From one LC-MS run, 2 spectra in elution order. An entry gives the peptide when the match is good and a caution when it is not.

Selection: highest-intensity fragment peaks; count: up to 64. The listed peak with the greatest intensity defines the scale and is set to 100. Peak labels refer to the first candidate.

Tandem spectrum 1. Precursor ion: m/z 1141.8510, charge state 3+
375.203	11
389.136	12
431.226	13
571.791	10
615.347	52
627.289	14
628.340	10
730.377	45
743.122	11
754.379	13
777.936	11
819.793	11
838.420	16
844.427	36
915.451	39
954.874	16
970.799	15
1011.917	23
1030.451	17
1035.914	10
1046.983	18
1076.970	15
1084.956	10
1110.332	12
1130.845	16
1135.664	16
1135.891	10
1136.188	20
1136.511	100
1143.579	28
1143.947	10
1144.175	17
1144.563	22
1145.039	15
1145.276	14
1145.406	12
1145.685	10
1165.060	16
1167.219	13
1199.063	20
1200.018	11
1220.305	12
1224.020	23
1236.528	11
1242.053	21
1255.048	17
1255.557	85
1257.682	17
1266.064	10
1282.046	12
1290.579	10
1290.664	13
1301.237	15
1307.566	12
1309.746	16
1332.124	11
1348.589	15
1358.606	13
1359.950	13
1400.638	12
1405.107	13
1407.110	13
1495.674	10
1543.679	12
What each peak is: 615.35 y5, 730.38 y6 +D, 844.43 y7 +N, 915.45 y8 +A, 571.79 y10^2+ +NL, 628.34 y11^2+ +L, 838.42 y14^2+ +C[+57.0215]LF, 1030.45 b8, 954.87 b16^2+, 1084.96 b18^2+ +LF, 1255.05 b21^2+ +LNL, 1290.58 b22^2+ +A, 1405.11 b24^2+ +ND, 1282.05 b22-17^2+, 1495.67 b26-17^2+, 1136.19 parent-17^3+, 375.20 int FLN
Candidates, best first:
- FFKSDFEEN[+0.9840]GSMDNVC[+57.0215]LFLNLANDPTIER	60%
- FFKSDFEENGSMDN[+0.9840]VC[+57.0215]LFLNLANDPTIER	25%
- another sequence or form	15%
Localization is not certain.
Protein: ATPase H+ transporting V1 subunit B2 (ATP6V1B2, A0AC11ANH9)
Taxon: Ovis aries
Measured neutral mass: 3422.531 Da

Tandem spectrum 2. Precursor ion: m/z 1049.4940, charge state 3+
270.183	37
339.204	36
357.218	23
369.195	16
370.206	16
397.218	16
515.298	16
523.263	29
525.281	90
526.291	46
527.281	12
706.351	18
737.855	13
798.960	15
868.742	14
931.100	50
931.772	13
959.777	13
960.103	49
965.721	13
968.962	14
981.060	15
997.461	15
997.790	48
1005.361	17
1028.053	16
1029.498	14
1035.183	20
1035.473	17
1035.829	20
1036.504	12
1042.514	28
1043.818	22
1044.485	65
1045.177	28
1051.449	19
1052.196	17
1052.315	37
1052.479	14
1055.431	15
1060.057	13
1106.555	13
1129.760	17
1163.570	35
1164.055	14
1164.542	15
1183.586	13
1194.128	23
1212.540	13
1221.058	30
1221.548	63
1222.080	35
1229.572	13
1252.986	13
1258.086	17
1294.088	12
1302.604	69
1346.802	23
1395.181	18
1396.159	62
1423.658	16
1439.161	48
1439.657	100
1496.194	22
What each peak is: 523.26 y9^2+, 1106.56 y19^2+, 1163.57 y20^2+ +N, 1221.06 y21^2+ +D, 1302.60 y22^2+ +Y, 1439.16 y24^2+ +SW, 959.78 y24^3+, 270.18 b2 +[+43.0058]-LI, 357.22 b3 +S, 706.35 b5 +WY, 1212.54 y21-17^2+, 1294.09 y22-17^2+, 339.20 b3-18, 525.28 b4-18, 1164.54 b19-18^2+, 1043.82 parent-17^3+, 1439.66 y24^2+ iso1
Candidates, best first:
- [+43.0058]-LISWYDNEFGYSNRVVDLMVHMASKE	40%
- another sequence or form	60%
Measured neutral mass: 3145.460 Da

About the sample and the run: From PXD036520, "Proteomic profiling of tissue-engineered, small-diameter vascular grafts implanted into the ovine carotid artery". The sample was obtained from Ovis aries. The sample was digested using trypsin. Spectra from timsTOF Pro.